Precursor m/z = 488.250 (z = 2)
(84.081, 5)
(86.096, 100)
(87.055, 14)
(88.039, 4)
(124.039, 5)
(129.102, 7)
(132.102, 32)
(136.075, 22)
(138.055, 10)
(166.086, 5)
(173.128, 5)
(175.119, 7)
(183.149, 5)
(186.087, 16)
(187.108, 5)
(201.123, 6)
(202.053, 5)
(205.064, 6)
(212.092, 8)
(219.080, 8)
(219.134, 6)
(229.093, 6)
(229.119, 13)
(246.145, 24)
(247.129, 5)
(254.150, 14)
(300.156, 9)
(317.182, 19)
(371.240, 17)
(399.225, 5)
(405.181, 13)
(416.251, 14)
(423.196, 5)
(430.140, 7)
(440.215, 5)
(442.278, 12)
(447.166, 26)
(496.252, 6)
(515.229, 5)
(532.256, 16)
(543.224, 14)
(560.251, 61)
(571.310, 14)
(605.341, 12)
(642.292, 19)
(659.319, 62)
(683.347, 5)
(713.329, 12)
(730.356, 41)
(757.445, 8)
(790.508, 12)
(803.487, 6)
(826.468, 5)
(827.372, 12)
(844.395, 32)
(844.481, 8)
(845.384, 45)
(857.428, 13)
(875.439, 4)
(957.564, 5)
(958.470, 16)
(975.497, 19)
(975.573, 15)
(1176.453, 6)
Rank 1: AM[+15.9949]NNIVANL
Assignment confidence: 99%
Theoretical neutral mass: 974.4855 Da | Matched intensity: 62% | Protein: Tubulin epsilon chain (TUBE1, Q9UJT0) | Taxon: Homo sapiens | Order not shown by the fragments: A1-M2
Assignments: 86.10 immonium L/I, 87.06 immonium N, 132.10 y1, 186.09 internal AN, 219.08 b2, 229.09 internal NN, 229.12 y2-NH3, 246.15 y2, 300.16 y3-NH3, 317.18 y3, 399.23 y4-NH3, 416.25 y4, 430.14 b4-NH3, 447.17 b4, 496.25 b5-CH4SO, 532.26 a5, 543.22 b5-NH3, 560.25 b5, 642.29 b6-NH3, 659.32 b6, 713.33 b7-NH3, 730.36 b7, 827.37 b8-NH3, 844.40 b8, 975.50 prec

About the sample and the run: Organism(s): Homo sapiens. Conditions of this sample: run type: fraction series; strain: SK-N-MC expressing HLA-A*02:01; material: cells; health: Ewing sarcoma; treatment: untreated; extract: HLA class I peptides (bb7.2 immunoprecipitation); fraction: 3. The analysis was done without digesting the sample with a protease. Instrument of acquisition: Orbitrap Fusion.